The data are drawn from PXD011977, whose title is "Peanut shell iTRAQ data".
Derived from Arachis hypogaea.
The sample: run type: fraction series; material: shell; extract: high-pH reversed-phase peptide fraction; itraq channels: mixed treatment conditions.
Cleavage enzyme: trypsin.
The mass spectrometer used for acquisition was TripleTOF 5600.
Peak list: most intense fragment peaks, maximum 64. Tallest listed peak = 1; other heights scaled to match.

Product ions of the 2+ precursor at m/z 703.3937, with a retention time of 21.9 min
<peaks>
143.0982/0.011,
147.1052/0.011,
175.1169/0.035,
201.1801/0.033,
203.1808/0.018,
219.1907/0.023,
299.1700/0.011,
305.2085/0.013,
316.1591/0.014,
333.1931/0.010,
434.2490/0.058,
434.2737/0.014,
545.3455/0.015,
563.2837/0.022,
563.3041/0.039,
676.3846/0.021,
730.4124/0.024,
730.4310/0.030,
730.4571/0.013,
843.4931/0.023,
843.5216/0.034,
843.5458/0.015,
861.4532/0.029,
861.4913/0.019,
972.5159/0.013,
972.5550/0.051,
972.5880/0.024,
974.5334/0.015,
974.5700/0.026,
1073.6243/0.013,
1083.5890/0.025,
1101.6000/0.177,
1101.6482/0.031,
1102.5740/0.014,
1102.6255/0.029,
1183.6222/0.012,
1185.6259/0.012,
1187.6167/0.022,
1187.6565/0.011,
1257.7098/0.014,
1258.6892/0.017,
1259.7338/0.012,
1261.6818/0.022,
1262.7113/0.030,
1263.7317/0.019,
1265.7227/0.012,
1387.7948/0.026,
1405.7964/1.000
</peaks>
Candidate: (itraq8)-EELGQLVASR, probability 0.99
Modifications: an iTRAQ 8-plex tag on the N-terminus; Elemental formula: C53[13C]7H104N17[15N]O20; Precursor mass error: -10.7 ppm; Bond coverage: 7 of 9; Precursor neutral mass: 1404.773 Da
Fragment annotation: y1 (175.1169); y3-NH3 (316.1591); y3 (333.1931); b1 (434.2490); y5 (545.3455); b2 (563.3041); b3 (676.3846); y7 (730.4124); y8 (843.4931); b5 (861.4532); y9 (972.5550); b6 (974.5334); b7 (1073.6243); prec (1405.7964)